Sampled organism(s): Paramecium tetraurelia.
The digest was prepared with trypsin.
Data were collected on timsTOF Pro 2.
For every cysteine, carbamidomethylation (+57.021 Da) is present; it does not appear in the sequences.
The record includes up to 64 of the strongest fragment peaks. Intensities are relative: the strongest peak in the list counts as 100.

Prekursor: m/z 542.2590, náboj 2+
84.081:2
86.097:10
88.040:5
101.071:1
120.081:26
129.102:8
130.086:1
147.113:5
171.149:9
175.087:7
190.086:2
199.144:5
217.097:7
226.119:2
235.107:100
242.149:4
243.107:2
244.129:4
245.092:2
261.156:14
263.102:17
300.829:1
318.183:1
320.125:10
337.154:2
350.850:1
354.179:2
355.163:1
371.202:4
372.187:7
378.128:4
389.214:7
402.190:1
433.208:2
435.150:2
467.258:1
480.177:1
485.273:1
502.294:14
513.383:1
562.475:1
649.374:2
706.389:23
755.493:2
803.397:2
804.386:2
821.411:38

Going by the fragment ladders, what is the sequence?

The precursor ion at m/z 542.2590 carries charge 2+, so its neutral mass is 1082.503 Da.

y ions read from the C-terminal end; the starting point is water plus a proton (19.018):
y1 147.113: +128.095 = K
y2 261.156: +114.043 = N
y3 389.214: +128.058 = Q
y4 502.294: +113.080 = L/I
y5 649.374: +147.080 = F
y6 706.389: +57.015 = G
y7 821.411: +115.022 = perhaps D
The last y ion falls 262.10 short of MH+, which corresponds to possibly D + F, or M + M (order not shown)

b fragments, read from the N-terminus, starting with one proton (1.007):
b2 263.102: +262.095 = possibly D + F, or M + M (order not shown)
b3 378.128: +115.026 = perhaps D
b4 435.150: +57.022 = G

Result: [262.095][115.026]GFLQNK, incomplete where a mass is shown. I and L are not distinguished.

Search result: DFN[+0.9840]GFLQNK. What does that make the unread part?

DF weighs 262.095, for the gap of 262.095.
N[+0.9840] weighs 115.027, for the gap of 115.026.
Whole peptide: calculated 1082.503 Da, measured 1082.503.

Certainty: 0.99
Assigned peaks: 84.081 immonium K-NH3; 86.097 immonium L/I; 88.040 a1; 101.071 immonium Q; 120.081 immonium F; 129.102 y1-H2O; 130.086 y1-NH3; 147.113 y1; 235.107 a2; 242.149 int(LQ); 243.107 int(QN); 244.129 y2-NH3; 245.092 b2-H2O; 261.156 y2; 263.102 b2; 318.183 int(GFL); 320.125 int(FN[+0.9840]G); 371.202 y3-H2O; 372.187 y3-NH3; 378.128 b3; 389.214 y3; 433.208 int(N[+0.9840]GFL); 435.150 b4; 485.273 y4-NH3; 502.294 y4; 649.374 y5; 706.389 y6; 804.386 y7-NH3; 821.411 y7